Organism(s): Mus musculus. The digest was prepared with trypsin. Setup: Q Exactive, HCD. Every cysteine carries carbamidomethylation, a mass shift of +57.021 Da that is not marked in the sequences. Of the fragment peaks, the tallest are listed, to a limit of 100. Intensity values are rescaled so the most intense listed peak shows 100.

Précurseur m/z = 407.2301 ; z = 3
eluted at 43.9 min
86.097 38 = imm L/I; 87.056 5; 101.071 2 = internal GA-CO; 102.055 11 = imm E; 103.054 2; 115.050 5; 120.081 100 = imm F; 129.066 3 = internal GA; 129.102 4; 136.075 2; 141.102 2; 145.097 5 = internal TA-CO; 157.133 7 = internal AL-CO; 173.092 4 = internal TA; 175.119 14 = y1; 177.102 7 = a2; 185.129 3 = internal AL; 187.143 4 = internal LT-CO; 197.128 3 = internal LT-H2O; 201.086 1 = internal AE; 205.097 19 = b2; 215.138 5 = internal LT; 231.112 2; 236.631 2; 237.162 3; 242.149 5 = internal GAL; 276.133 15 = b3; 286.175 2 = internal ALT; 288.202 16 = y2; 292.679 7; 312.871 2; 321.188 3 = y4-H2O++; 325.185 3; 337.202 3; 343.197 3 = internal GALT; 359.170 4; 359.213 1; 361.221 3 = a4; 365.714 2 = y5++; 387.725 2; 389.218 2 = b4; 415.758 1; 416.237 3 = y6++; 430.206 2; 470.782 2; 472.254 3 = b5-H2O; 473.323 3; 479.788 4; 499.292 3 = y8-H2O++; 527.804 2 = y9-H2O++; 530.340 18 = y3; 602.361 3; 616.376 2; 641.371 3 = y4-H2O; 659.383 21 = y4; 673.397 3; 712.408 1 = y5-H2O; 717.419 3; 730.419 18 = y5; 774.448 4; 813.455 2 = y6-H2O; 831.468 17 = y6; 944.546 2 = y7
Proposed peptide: FGALTAEK(+114.04)LR, very strong
Modifications: a diglycine remnant of ubiquitin on K8
Molecular formula: C54H90N16O16
Calculated monoisotopic mass: 1218.6721 Da
Precursor mass error: -2.9 ppm
Explained intensity: 83%
Cleavages seen: 8 of 9
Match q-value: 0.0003
Protein's organism: Mus musculus
Order not shown by the fragments: F1-G2